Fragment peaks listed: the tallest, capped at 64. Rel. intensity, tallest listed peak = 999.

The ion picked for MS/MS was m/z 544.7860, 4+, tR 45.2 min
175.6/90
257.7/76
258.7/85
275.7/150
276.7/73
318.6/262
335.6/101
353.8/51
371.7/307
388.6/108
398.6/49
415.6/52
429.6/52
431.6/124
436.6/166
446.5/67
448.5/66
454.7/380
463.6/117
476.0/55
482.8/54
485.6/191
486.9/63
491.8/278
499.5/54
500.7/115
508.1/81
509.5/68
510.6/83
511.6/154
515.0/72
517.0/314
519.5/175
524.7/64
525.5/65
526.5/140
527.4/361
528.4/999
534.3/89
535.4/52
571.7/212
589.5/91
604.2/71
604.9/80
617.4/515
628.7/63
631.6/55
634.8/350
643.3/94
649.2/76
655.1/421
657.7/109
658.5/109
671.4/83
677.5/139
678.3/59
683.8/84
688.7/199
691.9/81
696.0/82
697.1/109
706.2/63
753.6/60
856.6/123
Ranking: {"LTLHGLVQHYVMLHEEEK": "99%"}
Modifications: none
Molecular formula: C98H154N26O28S
Share of listed intensity explained: 24%
Bonds covered: 10 of 17
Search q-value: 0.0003
Protein: RNA helicase (CHLRE_17g719000v5, A8JIJ1)
Location: 252-269
Organism: Chlamydomonas reinhardtii
Observed mass: 2175.115 Da
Fragment annotation:
* 534.3 = y4+
* 671.4 = y5+ +H
* 589.5 = y9++
* 657.7 = y10++ +H
* 856.6 = y14++
* 655.1 = y16+++ +LH
* 500.7 = b9++
* 631.6 = b11++ +YV
* 697.1 = b12++ +M
* 753.6 = b13++ +L
* 634.8 = b16+++ +HEE
* 677.5 = b17+++ +E
* 617.4 = b6-H2O+ or y15+++

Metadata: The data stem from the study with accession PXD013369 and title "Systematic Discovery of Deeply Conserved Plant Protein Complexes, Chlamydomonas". Derived from Chlamydomonas reinhardtii. Sample conditions: run type: fraction series; material: whole cells; fraction: 50. Proteins were subjected to digestion with trypsin. The method of fragmentation was CID. Fragment tolerance: 0.5 m/z.